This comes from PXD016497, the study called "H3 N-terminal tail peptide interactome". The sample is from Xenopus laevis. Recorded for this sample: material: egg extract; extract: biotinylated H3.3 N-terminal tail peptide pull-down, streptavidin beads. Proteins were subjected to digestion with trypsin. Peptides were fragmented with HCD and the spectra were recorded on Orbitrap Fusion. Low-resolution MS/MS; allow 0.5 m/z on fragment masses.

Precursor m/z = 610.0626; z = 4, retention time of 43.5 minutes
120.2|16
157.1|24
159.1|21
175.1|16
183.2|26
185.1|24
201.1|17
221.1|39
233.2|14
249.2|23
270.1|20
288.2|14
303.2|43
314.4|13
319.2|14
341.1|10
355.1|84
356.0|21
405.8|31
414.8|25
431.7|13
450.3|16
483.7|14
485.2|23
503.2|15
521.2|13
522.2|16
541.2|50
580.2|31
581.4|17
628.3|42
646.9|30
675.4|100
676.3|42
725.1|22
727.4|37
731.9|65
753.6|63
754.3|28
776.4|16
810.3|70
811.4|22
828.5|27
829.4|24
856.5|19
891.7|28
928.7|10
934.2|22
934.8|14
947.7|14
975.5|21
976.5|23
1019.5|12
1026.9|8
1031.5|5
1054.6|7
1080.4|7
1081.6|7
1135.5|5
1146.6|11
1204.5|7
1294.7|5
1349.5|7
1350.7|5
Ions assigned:
- y3 +GDK, 319.2
- y4 +M, 450.3
- y5 +A, 521.2
- y10, 1080.4
- y12 2+ +PD, 646.9
- y12 3+, 431.7
- y13 +G, 1349.5
- y13 2+, 675.4
- y14 2+ +I, 731.9
- b2 +RL, 270.1
- b3 +A, 341.1
- b5 +AE, 541.2
- b6 +S, 628.3
- b7 +V, 727.4
- b8 +T, 828.5
- b8 2+, 414.8
- b9 +F, 975.5
- y5-H2O, 503.2
- y7-NH3, 754.3
- immonium F, 120.2
- y13 13C, 1350.7
Ranked matches:
* RLAAESVTFIGPDTHAIHAMGDK (near certain, 99%)
Modified residues: none
Formula: C106H169N31O33S
Theoretical neutral mass: 2436.2220 Da
Mass error: -0.3 ppm
Bond coverage: 13 of 22
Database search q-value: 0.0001
From protein: Propionyl-CoA carboxylase alpha chain, mitochondrial (pcca.L, A0A1L8HH71)
Residues: 151-173
Protein's organism: Xenopus laevis
Neutral mass: 2436.221 Da
Order taken from the database: R1-L2, A4-E5, P12-D13, T14-H18, G21-K23